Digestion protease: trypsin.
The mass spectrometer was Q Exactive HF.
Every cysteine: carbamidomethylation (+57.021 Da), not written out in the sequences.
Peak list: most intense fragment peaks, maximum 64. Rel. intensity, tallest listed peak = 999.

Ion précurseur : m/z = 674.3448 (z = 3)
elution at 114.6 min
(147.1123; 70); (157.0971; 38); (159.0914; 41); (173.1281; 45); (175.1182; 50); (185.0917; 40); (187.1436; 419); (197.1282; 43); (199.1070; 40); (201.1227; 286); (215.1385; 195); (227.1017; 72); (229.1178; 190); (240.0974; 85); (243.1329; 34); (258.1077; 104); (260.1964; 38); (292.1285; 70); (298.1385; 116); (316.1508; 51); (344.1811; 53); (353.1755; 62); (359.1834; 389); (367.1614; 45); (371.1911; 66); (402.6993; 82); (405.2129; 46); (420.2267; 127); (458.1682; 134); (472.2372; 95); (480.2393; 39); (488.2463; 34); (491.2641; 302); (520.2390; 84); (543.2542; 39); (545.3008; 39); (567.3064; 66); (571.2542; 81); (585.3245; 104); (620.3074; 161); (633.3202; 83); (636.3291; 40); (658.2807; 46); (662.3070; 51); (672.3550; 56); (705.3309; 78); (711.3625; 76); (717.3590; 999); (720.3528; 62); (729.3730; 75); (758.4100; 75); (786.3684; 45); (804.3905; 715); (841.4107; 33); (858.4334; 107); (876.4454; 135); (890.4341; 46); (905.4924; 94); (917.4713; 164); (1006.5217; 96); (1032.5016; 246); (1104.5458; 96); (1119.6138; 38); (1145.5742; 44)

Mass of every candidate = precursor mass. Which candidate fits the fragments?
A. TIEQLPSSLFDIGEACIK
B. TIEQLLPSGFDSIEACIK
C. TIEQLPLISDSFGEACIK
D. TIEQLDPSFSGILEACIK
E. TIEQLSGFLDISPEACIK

E, i.e. TIEQLSGFLDISPEACIK. The counts of b and y ions that match are 9 for A, 10 for B, 9 for C, 9 for D and 19 for E.

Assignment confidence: secure
Explained peaks: 147.1123 (y(1)), 157.0971 (int(SP-CO)), 173.1281 (int(LS-CO)), 185.0917 (int(SP)), 187.1436 (a(2)), 197.1282 (b(2)-H2O), 199.1070 (int(PE-CO)), 201.1227 (int(LS)), 215.1385 (b(2)), 227.1017 (int(PE)), 229.1178 (int(LD)), 240.0974 (int(EQ-H2O)), 243.1329 (int(IE)), 258.1077 (int(EQ)), 260.1964 (y(2)), 292.1285 (int(SGF)), 298.1385 (int(PEA)), 316.1508 (int(DIS)), 344.1811 (b(3)), 359.1834 (y(6)^2), 371.1911 (int(IEQ)), 402.6993 (y(7)^2), 405.2129 (int(LSGF)), 420.2267 (y(3)), 458.1682 (int(PEAC)), 472.2372 (b(4)), 491.2641 (y(4)), 571.2542 (int(PEACI)), 585.3245 (b(5)), 620.3074 (y(5)), 672.3550 (b(6)), 711.3625 (b(7)-H2O), 717.3590 (y(6)), 729.3730 (b(7)), 804.3905 (y(7)), 858.4334 (b(8)-H2O), 876.4454 (b(8)), 917.4713 (y(8)), 1032.5016 (y(9)), 1104.5458 (b(10))